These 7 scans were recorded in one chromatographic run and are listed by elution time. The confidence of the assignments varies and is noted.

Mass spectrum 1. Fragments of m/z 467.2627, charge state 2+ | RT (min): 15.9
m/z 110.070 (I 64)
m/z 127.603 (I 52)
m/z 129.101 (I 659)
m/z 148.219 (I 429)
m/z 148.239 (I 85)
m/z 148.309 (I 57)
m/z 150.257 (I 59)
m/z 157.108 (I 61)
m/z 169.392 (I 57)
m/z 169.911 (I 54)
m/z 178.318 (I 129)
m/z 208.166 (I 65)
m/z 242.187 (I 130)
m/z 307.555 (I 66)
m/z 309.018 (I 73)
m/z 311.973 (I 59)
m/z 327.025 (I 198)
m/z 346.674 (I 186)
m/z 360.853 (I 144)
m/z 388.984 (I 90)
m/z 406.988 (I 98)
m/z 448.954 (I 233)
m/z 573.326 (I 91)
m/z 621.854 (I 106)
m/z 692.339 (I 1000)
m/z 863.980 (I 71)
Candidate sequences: not identified
Neutral mass: 932.511 Da

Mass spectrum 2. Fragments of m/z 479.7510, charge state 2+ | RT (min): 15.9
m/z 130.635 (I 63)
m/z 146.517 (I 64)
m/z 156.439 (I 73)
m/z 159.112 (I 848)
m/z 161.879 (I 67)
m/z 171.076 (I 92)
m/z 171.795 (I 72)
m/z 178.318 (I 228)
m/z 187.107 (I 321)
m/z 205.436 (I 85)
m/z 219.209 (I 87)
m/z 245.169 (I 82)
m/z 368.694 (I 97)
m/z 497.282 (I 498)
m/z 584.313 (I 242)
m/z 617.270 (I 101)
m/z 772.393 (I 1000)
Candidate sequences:
1. SVSTSPPQR, probability 0.75
Neutral mass: 957.487 Da
Peak identities: 497.28 -> y4 | 584.31 -> y5 | 772.39 -> y7 | 187.11 -> b2 | 159.11 -> a2

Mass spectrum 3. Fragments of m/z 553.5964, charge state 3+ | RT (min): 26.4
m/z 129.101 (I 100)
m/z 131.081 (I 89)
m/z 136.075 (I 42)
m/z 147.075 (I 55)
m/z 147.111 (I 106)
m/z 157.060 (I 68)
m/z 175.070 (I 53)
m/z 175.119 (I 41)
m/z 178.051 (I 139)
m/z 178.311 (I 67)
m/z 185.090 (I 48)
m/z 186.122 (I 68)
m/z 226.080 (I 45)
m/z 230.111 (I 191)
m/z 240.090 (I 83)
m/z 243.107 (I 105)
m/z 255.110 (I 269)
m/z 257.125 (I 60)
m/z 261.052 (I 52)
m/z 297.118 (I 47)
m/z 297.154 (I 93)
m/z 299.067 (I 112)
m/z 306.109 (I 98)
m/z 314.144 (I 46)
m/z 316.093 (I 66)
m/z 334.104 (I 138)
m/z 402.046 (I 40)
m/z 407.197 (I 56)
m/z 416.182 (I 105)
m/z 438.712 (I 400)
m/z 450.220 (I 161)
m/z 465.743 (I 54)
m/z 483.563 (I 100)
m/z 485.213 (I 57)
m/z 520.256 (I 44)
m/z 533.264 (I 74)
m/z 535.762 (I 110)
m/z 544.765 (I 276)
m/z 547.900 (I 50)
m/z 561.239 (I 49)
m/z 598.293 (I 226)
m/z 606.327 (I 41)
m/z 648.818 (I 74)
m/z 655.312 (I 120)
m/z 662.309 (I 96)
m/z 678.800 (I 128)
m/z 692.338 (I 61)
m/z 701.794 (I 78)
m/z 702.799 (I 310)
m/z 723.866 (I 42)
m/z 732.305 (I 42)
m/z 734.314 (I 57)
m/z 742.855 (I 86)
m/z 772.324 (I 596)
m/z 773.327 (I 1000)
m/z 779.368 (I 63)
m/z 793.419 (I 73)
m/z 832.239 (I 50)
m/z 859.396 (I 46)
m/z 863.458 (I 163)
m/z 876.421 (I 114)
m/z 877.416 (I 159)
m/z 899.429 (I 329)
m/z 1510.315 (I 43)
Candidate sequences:
1. SSTSTPAQPFGANEHK, probability 0.90
Calculated monoisotopic mass: 1657.7696 Da; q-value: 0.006; Species: Rhodotorula toruloides; Neutral mass: 1657.767 Da; Order not fixed by the main ion series: T5-P6, A7-Q8, P9-F10, A12-H15
Peak identities: 147.11 -> y1 | 598.29 -> y5 | 655.31 -> y6 | 899.43 -> y8 | 450.22 -> y8²⁺ | 648.82 -> y12²⁺ | 692.34 -> y13²⁺ | 742.86 -> y14²⁺ | 175.07 -> b2 | 561.24 -> b6 | 129.10 -> y1-H2O | 157.06 -> b2-H2O | 147.08 -> a2

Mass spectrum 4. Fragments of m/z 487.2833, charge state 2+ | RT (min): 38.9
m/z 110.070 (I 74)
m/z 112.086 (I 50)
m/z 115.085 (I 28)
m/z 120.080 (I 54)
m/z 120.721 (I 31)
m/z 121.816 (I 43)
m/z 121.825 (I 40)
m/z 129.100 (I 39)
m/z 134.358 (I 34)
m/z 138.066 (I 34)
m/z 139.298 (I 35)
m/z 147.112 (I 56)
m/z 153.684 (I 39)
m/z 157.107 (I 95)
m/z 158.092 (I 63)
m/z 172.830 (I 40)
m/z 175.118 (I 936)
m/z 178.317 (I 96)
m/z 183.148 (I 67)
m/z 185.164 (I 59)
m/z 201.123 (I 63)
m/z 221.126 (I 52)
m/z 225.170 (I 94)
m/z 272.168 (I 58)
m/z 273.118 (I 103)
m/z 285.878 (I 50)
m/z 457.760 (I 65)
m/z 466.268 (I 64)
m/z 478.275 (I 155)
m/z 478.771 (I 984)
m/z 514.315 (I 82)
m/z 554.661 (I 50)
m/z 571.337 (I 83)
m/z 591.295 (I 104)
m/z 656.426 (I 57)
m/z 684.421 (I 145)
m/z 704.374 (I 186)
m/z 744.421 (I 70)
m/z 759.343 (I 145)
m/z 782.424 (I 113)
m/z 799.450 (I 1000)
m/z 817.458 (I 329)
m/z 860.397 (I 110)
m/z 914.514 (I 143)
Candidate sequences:
1. RIIMGLDR, probability 0.99
Calculated monoisotopic mass: 972.5539 Da; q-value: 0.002; Neutral mass: 972.552 Da; Order not fixed by the main ion series: none
Peak identities: 175.12 -> y1 | 591.30 -> y5 | 704.37 -> y6 | 817.46 -> y7 | 514.32 -> b4 | 571.34 -> b5 | 684.42 -> b6 | 799.45 -> b7 | 157.11 -> y1-H2O | 158.09 -> y1-NH3 | 273.12 -> y2-NH3 | 782.42 -> b7-NH3 | 656.43 -> a6 | 478.28 -> precursor-H2O²⁺ | 478.77 -> precursor-NH3²⁺ | 112.09 -> imm(R-NH3)

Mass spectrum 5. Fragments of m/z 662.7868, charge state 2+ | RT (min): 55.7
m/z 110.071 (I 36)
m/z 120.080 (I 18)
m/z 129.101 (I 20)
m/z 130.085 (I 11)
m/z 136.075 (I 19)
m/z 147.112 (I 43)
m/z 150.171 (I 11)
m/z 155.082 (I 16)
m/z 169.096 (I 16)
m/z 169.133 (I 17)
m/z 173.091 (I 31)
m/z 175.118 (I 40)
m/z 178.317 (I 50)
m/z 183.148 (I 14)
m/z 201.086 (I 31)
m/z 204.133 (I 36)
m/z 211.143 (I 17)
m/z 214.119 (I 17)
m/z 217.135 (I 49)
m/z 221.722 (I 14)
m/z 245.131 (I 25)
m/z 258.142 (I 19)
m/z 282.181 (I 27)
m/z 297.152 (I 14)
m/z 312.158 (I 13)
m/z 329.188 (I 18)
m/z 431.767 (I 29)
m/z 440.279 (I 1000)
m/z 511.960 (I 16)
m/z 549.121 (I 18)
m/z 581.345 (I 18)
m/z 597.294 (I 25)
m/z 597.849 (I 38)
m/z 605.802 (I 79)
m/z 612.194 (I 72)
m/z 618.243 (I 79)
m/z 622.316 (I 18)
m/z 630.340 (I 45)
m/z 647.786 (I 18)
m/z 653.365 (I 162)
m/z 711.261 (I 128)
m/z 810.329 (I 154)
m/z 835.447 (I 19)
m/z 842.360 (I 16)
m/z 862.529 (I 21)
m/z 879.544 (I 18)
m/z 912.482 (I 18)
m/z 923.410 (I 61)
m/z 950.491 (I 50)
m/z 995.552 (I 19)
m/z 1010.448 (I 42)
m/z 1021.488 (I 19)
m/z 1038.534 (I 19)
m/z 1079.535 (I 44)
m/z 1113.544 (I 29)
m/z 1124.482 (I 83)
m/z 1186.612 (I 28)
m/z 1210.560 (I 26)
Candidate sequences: unknown
Neutral mass: 1323.559 Da

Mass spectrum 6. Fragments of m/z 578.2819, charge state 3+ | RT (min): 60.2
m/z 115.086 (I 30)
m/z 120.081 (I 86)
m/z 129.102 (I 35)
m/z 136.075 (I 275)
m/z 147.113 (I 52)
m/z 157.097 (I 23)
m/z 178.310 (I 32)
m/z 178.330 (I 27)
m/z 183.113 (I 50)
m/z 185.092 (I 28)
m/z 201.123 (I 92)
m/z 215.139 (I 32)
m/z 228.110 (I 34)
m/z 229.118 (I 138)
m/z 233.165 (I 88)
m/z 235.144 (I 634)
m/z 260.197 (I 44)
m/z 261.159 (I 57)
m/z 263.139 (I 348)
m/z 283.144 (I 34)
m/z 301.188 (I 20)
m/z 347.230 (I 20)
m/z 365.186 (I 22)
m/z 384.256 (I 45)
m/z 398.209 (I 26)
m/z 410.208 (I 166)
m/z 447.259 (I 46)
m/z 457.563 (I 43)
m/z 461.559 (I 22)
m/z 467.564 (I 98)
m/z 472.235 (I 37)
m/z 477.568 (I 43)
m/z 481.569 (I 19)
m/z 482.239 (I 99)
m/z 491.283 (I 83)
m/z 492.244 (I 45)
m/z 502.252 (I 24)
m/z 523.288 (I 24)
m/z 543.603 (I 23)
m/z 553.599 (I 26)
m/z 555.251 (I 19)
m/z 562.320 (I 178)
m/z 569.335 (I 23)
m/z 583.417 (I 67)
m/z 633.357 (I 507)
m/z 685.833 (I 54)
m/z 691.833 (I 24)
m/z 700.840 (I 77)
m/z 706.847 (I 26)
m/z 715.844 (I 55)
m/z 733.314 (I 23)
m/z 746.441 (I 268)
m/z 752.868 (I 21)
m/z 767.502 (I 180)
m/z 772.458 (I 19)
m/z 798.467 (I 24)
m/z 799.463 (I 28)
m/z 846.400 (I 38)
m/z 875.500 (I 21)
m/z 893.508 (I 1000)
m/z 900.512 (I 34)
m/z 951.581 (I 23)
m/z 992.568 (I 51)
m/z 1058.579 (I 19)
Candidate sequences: unknown
Neutral mass: 1731.824 Da

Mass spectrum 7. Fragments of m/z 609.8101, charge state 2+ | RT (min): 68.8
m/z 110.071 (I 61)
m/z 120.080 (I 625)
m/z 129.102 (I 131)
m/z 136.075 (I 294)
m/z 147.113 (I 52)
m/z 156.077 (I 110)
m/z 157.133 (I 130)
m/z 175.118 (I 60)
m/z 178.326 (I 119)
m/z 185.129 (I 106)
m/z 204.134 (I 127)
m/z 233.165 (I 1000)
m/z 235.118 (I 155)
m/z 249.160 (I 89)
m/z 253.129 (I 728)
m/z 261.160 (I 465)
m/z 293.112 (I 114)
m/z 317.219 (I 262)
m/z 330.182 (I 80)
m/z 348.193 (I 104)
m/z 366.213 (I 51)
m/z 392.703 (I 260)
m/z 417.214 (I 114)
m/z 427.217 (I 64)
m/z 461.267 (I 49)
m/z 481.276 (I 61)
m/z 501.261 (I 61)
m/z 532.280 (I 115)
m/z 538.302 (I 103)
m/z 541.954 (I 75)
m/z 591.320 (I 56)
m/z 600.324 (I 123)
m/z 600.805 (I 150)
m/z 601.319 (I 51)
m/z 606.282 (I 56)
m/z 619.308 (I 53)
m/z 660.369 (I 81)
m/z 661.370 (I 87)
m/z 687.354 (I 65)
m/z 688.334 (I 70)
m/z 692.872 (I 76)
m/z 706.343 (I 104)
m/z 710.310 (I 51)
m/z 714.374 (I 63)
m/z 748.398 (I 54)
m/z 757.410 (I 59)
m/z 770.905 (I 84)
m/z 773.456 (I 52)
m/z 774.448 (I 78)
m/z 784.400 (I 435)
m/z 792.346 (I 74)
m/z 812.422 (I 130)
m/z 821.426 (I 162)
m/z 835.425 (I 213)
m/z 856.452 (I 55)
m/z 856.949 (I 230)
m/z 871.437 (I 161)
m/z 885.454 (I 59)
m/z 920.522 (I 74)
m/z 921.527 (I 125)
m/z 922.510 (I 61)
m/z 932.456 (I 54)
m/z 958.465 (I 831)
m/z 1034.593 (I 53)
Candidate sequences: unidentified
Neutral mass: 1217.606 Da

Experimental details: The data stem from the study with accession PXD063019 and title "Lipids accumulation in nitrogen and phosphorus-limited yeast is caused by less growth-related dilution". The study's record names Yarrowia lipolytica and Rhodotorula toruloides. Experimental condition: strain: IFO0880; material: cells; method: label-free data-dependent acquisition, Orbitrap Fusion Lumos. The enzyme used for digestion was trypsin. Peptide fragmentation: HCD.